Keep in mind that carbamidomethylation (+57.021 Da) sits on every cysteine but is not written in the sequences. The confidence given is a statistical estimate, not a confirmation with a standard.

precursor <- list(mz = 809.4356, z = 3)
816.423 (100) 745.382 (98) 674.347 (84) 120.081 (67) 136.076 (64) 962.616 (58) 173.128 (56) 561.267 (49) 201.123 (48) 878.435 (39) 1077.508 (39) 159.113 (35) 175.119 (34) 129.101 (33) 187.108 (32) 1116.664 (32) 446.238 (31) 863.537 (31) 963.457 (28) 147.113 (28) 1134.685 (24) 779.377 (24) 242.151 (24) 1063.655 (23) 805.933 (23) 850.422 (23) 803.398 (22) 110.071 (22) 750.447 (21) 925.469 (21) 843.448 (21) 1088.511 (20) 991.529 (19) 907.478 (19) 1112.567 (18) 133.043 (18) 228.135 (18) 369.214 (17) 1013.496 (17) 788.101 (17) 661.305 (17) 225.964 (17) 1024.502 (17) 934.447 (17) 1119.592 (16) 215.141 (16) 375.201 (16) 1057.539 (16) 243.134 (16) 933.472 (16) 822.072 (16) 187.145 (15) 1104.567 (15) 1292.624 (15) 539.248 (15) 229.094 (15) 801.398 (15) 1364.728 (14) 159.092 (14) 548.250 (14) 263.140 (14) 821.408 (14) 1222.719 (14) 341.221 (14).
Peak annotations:
816.423 y8
745.382 y7
674.347 y6
962.616 b9
173.128 internal-IS-CO
561.267 y5
201.123 internal-IS
1077.508 y10
159.113 a2
175.119 y1
187.108 b2
1116.664 b11-H2O
446.238 y4
863.537 b8
963.457 y9
1134.685 b11
1063.655 b10
805.933 b15(2+)
110.071 Imm-H
750.447 b7
369.214 b4-H2O
1013.496 y10-CH4SO
788.101 precursor-CH4SO(3+)
375.201 y3
539.248 y10(2+)
Candidates, best first:
#1 SVISLIHLVTASQNM[Oxidation]AALDAAER (fairly high)
Share of listed intensity explained: 54%
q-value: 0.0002

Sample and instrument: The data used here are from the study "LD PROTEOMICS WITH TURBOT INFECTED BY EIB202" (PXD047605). This sample is of Scophthalmus maximus origin. Turbot were injected intraperitoneally with PBS, live Edwardsiella piscicida EIB202, or inactivated EIB202 to test how immune stimulation changes the liver lipid droplet proteome. Liver lipid droplets were isolated 48 hours after injection and analysed by label-free quantitative proteomics. The sample: material: liver lipid droplets; time: 48 hours post-injection; treatment: PBS injection (control). Cleavage enzyme: trypsin. Measured on Q Exactive HF (HCD).